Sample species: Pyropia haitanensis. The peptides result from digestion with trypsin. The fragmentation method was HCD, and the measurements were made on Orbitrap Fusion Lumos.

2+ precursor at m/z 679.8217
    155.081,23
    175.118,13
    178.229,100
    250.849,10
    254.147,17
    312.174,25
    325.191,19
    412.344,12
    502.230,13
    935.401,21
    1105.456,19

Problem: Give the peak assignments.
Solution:
* 312.174 = y2
* 155.081 = b2
* 935.401 = y7
* 325.191 = b4
* 254.147 = b3
* 175.118 = y1

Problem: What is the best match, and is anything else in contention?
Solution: PGVAVETYDDHR
Confidence: near certain, 99%
Not ruled out: n/a

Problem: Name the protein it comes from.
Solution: Uncharacterized protein (I4F81_001673, A0ACC3BMC6, Pyropia yezoensis), residues 578 to 589.

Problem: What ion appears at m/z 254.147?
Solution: mz=254.147; ion=b3; description=the first 3 residues (PGV), charge 1+